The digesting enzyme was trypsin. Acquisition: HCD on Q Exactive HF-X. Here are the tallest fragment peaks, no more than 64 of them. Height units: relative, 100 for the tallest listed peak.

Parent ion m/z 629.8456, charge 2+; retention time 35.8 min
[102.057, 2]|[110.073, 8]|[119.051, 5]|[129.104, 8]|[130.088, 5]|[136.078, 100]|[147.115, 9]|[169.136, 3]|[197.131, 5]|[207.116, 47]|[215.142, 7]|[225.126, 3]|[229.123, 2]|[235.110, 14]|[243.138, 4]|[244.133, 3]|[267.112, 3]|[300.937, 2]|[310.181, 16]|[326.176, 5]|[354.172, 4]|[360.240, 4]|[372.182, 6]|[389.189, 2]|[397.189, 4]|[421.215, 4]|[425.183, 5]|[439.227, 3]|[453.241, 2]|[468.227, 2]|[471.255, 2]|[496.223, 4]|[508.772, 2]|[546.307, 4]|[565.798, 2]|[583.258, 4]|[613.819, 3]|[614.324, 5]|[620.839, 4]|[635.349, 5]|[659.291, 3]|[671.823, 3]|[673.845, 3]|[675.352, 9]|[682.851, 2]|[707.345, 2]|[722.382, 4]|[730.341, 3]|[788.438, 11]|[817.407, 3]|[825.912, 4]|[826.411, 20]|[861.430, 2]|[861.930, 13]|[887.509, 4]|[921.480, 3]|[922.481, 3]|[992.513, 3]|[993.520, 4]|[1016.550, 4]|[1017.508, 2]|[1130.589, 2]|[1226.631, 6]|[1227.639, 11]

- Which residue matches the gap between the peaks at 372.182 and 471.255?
  A difference of 99.073 is observed; it matches valine (V), residue mass 99.068.

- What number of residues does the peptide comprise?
  Residue count: 11.

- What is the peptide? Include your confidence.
  ELEVIEADKGR (99%)

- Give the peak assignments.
  102.057,a1
215.142,a2
225.126,b2-H2O
243.138,b2
354.172,b3-H2O
360.240,y3
372.182,b3
453.241,b4-H2O
471.255,b4
546.307,y5
620.839,parent-H2O++
675.352,y6
788.438,y7
887.509,y8
1016.550,y9

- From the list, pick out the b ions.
  b2, b3 and b4.